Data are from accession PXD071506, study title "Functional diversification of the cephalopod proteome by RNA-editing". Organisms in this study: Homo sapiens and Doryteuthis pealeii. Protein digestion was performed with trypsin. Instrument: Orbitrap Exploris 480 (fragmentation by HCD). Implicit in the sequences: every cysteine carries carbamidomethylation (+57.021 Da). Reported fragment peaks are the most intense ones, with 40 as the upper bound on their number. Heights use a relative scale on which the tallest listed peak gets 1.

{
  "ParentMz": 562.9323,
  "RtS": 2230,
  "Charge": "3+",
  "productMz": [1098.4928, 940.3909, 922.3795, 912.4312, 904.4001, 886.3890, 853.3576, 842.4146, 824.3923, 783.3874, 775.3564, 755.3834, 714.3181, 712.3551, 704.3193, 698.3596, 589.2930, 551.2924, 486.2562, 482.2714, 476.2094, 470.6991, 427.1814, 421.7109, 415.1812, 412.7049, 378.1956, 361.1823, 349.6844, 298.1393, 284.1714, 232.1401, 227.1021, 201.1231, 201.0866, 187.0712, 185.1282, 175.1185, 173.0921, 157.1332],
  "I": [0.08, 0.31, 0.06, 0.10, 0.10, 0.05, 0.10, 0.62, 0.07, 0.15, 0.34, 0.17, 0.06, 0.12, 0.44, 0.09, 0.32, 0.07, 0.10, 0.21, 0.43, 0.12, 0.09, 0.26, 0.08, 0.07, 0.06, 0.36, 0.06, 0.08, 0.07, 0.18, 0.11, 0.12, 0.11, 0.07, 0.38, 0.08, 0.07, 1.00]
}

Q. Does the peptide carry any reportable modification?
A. No modification to report.

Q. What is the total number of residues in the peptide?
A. 15 amino acid residues.

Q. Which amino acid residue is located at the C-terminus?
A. Arginine, R.

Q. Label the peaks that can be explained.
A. 175.1185 (y1) | 232.1401 (y2) | 361.1823 (y3) | 476.2094 (y4) | 589.2930 (y5) | 704.3193 (y6) | 775.3564 (y7) | 904.4001 (y8) | 486.2562 (b4) | 712.3551 (b6) | 783.3874 (b7) | 912.4312 (b8) | 1098.4928 (b10) | 886.3890 (y8-18) | 298.1393 (internal PEA) | 415.1812 (internal ADLD) | 427.1814 (internal EPEA)

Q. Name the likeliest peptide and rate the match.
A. VKEEPEAEADLDEGR (almost certain)

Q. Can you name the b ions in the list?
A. b4, b6, b7, b8 and b10.